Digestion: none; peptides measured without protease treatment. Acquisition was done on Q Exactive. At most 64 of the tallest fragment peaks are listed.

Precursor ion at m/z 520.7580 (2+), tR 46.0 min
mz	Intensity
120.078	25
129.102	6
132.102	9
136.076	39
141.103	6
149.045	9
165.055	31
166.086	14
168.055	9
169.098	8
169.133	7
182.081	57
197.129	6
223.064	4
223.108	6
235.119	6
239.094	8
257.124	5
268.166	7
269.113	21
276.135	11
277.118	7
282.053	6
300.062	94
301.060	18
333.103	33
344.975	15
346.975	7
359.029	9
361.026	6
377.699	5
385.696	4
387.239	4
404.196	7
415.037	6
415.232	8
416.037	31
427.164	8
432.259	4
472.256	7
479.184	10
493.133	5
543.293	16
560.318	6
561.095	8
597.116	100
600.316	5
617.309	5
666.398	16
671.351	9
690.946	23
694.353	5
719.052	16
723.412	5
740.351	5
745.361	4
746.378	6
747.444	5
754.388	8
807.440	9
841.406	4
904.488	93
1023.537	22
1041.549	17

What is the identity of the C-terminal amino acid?
Y (tyrosine).

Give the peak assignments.
m/z 136.08: Y immonium
m/z 141.10: a2
m/z 169.10: b2
m/z 182.08: y1
m/z 268.17: b3
m/z 269.11: y2
m/z 387.24: a4
m/z 415.23: b4
m/z 472.26: internal-PVFQ
m/z 543.29: b5
m/z 600.32: internal-PVFQQ
m/z 671.35: b6
m/z 754.39: b7-H2O

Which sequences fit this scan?
APVFQQTSY - 99%

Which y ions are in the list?
y1 and y2.

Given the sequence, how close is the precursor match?
Error in ppm: +3.8 (calculated m/z 520.7560).

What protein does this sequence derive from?
Protocadherin gamma-B2 (PCDHGB2, Q9Y5G2), residues 449 to 457.

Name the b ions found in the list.
b2, b3, b4, b5 and b6.